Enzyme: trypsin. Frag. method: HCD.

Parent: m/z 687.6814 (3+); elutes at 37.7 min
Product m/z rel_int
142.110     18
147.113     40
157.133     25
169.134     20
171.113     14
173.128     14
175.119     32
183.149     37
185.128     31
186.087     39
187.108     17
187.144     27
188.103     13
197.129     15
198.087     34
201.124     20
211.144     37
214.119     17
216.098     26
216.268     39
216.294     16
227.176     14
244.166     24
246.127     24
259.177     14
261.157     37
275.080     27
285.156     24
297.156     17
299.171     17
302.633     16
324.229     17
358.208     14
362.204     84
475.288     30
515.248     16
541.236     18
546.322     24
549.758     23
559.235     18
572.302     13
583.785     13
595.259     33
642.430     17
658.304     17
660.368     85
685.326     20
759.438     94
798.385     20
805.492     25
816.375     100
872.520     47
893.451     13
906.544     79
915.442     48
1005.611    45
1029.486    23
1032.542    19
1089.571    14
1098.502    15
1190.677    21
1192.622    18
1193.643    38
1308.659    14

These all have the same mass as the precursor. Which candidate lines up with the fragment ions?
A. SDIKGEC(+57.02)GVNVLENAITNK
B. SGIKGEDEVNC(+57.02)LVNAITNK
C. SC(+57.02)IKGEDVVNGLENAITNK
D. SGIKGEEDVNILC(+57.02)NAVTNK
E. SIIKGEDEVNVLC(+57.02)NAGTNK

Option B, SGIKGEDEVNC(+57.02)LVNAITNK.

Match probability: 99%
Peak identities:
ion	m/z
y1	147.113
y2	261.157
internal-VNA	285.156
internal-NAI	299.171
y3	362.204
y4	475.288
b10++	515.248
y5	546.322
b6	572.302
b11++	595.259
y6	660.368
y7	759.438
b8	816.375
y8	872.520
y16-H2O++	893.451
b9	915.442
b10	1029.486
Looks chimeric with: LAGQVTYIQLLR/2 at m/z 687.91, with y1 175.119, b2 185.128, y5 642.430, y6 805.492, y7 906.544, y8 1005.611